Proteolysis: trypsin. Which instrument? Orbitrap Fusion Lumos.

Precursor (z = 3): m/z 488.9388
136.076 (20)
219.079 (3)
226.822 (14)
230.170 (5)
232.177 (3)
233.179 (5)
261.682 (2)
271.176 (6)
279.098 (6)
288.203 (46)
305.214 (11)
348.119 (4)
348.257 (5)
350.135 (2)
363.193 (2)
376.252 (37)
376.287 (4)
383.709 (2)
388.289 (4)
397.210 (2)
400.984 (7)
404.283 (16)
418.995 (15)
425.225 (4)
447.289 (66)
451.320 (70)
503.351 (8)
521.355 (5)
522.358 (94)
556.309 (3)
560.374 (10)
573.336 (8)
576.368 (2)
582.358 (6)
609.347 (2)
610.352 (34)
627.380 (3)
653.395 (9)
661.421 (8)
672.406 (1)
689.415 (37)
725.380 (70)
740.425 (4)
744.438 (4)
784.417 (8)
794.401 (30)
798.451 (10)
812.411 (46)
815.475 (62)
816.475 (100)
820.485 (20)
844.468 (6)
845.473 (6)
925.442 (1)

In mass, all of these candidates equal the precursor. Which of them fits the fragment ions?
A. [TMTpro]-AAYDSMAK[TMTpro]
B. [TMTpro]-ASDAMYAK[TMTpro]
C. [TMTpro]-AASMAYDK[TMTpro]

[TMTpro]-AAYDSMAK[TMTpro] (A).

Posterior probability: 99%
Peak identities:
- imm. Y, 136.076
- internal SM, 219.079
- y2++, 261.682
- internal YD, 279.098
- intact tag, 305.214
- a1+, 348.257
- internal AYD, 350.135
- b1+, 376.252
- b2+, 447.289
- y1+, 451.320
- y2+, 522.358
- a3+, 582.358
- b3+, 610.352
- y3+, 653.395
- b4+, 725.380
- y4+, 740.425
- a5+, 784.417
- b5-H2O+, 794.401
- b5+, 812.411
- b6-H2O+, 925.442